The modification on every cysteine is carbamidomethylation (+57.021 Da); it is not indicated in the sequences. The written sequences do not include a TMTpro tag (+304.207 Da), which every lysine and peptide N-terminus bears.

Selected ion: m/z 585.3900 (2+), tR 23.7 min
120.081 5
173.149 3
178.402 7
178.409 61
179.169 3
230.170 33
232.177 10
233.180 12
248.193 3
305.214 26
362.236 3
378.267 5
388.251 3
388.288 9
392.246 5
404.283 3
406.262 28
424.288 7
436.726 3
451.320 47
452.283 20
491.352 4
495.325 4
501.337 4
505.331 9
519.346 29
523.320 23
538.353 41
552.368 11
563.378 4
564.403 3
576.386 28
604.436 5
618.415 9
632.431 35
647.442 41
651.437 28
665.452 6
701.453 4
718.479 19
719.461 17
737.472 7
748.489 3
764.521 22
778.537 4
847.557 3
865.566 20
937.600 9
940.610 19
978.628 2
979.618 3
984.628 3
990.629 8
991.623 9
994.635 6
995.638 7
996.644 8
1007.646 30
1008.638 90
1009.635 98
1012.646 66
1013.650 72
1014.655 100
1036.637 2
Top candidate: TLILLHR
Estimated probability: 0.75
Other contenders: TLLLLHR [0.15]
Neutral mass: 1168.765 Da
Labelled peaks, assuming the first: y4 at 538.35; b3 at 632.43; b2 at 519.35; y5 at 651.44; b1 at 406.26; precursor-H2O²⁺ at 576.39; tag ion at 305.21; y6 at 764.52; b6+i at 996.64; b6 at 995.64; a3 at 604.44; a1 at 378.27; a2 at 491.35; b2-H2O at 501.34

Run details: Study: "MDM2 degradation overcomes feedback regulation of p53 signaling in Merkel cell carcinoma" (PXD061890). In terms of species, the sample is from Homo sapiens. Cells lysed in 8 M urea/EPPS, reduced (TCEP), alkylated (iodoacetamide), methanol-chloroform precipitated, trypsin digested, TMT labelled and fractionated; analysed on Orbitrap Fusion Lumos. Protein digestion was performed with trypsin. Tandem mass spectra were obtained on Orbitrap Fusion Lumos by means of HCD fragmentation.